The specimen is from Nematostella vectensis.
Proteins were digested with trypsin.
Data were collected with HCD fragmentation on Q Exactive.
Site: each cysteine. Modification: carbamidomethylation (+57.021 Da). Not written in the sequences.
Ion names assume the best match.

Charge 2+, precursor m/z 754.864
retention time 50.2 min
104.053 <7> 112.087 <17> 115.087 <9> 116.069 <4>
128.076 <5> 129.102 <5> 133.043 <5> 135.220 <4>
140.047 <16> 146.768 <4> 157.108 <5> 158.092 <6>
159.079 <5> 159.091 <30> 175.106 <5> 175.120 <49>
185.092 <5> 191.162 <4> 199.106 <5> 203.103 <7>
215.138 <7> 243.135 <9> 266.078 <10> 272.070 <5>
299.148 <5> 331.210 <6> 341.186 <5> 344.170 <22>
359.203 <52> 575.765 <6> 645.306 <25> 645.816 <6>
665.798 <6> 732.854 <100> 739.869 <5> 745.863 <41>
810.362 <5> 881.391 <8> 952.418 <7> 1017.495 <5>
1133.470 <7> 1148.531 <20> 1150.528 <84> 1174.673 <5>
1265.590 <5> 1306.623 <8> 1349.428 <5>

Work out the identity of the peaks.
- 1150.528: y11
- 359.203: b3
- 175.120: y1
- 745.863: precursor-H2O²⁺
- 159.091: imm W
- 645.306: y12-NH3²⁺
- 344.170: y2-NH3
- 1148.531: b12
- 112.087: imm R-NH3
- 881.391: y8
- 1306.623: y12
- 104.053: imm M
- 952.418: y9
- 203.103: b2
- 575.765: y11²⁺
- 331.210: a3
- 158.092: y1-NH3
- 199.106: internal-PT
- 1017.495: b11
- 175.106: a2
- 157.108: y1-H2O
- 810.362: y7
- 185.092: b2-H2O
- 341.186: b7-H2O²⁺

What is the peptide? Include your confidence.
TTRPTAASSSGMWR
Conf.: 0.99

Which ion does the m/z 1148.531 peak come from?
m/z 1148.531 is due to b12, that is, the first 12 residues (TTRPTAASSSGM), charge 1+.